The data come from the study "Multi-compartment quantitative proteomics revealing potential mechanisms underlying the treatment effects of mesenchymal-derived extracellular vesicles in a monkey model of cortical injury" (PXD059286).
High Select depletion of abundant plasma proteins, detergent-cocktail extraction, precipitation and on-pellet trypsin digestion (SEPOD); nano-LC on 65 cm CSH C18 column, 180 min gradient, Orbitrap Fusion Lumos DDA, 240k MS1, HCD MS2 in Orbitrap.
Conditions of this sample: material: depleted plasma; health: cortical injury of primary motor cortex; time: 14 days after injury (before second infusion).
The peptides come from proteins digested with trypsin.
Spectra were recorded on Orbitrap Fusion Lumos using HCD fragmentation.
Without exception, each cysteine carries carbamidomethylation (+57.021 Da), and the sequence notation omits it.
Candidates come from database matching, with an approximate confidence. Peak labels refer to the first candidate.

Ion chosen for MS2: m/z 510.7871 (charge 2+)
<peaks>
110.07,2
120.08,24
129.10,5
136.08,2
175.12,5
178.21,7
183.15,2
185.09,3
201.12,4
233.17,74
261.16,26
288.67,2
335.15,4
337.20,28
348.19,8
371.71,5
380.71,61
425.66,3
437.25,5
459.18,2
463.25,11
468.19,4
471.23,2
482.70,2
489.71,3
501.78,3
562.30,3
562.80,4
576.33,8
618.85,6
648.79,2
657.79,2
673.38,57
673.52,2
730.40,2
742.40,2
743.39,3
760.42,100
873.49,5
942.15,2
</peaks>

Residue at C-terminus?
The residue is arginine (R).

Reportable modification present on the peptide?
No.

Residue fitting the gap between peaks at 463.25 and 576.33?
Gap: 113.08 | Match: leucine or isoleucine (L/I) | Residue mass: 113.08

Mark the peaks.
175.12 [y(1) +R]; 335.15 [y(2) +C]; 463.25 [y(3) +K]; 576.33 [y(4) +I]; 288.67 [y(4)++]; 673.38 [y(5) +P]; 337.20 [y(5)++]; 760.42 [y(6) +S]; 380.71 [y(6)++]; 873.49 [y(7) +I]; 437.25 [y(7)++]; 261.16 [b(2) +FI]; 348.19 [b(3) +S]; 742.40 [y(6)-H2O]; 743.39 [y(6)-NH3]; 371.71 [y(6)-H2O++]; 233.17 [a(2)]; 501.78 [prec-H2O++]; 185.09 [int. SP]; 201.12 [int. IS]; 120.08 [F immonium]

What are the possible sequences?
FISPIKCR, 0.99